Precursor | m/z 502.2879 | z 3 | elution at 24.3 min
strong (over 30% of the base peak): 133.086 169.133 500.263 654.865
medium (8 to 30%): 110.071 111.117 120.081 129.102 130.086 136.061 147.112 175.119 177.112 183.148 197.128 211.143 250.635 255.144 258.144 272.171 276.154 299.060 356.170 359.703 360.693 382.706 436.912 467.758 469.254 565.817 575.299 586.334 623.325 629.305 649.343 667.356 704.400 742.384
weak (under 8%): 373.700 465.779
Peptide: PVHLRDLVAEVEK
Estimated probability: 99%
Close rivals: none
Modifications: none; Share of listed intensity explained: 38%; Bonds covered: 8 of 12; From protein: Two-component receiver protein CpdR (cpdR, A0A0H3C5J9); Residues: 102-114; Neutral mass: 1503.842 Da
Fragment matches: 110.07 immonium H; 129.10 y1-H2O; 130.09 y1-NH3; 147.11 y1; 169.13 a2; 197.13 b2; 258.14 y2-H2O; 276.15 y2; 359.70 b6 2+; 436.91 y11 3+; 465.78 b8 2+; 565.82 b10 2+; 575.30 y5; 586.33 y10 2+; 654.87 y11 2+; 704.40 y12 2+

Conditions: In terms of species, the sample is from Caulobacter vibrioides NA1000. The sample: strain: NA1000; material: cells; genotype: wild type; time: exponential phase; medium: PYE; extract: SCX fraction, IMAC phosphopeptide enrichment. The enzyme used for digestion was trypsin. For these measurements the instrument was Q Exactive and fragmentation was done by HCD.